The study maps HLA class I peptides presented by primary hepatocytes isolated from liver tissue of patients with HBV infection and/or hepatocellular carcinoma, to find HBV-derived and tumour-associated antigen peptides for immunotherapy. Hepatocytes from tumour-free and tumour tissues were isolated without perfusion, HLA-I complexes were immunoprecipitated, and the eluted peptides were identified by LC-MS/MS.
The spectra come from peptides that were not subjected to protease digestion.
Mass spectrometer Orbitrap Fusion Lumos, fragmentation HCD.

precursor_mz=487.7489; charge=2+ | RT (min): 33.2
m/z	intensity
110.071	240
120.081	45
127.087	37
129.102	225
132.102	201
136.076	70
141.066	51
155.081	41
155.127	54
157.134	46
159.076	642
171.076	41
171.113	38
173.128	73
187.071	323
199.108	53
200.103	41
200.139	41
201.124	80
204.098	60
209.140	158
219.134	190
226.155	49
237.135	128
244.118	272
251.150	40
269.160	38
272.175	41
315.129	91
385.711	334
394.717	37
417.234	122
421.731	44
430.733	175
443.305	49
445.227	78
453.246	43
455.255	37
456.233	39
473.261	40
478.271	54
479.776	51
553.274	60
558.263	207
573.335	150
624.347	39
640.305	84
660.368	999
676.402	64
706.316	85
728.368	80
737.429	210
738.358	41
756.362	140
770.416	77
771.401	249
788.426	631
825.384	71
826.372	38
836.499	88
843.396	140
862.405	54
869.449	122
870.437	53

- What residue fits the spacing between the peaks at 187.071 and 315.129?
  The gap comes to 128.058. The residue that fits is glutamine (Q), residue mass 128.059.

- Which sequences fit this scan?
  {"DAQSRPTSL": "99%"}

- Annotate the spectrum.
  y1 = 132.102, y2 = 219.134, y4 = 417.234, y5 = 573.335, y6 = 660.368, y7 = 788.426, y7^2+ = 394.717, b2 = 187.071, b3 = 315.129, b5 = 558.263, b7 = 756.362, b8 = 843.396, y2-H2O = 201.124, y7-H2O = 770.416, y7-NH3 = 771.401, y7-H2O^2+ = 385.711, b7-H2O = 738.358, b8-H2O = 825.384, b8-NH3 = 826.372, a2 = 159.076, a7 = 728.368, int. PT-CO = 171.113, int. PT = 199.108, int. AQ = 200.103

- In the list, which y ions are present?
  y1, y2, y4, y5, y6 and y7.

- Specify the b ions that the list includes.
  b2, b3, b5, b7 and b8.

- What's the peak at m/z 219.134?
  Ion y2 is the peak at m/z 219.134: the last 2 residues (SL), charge 1+.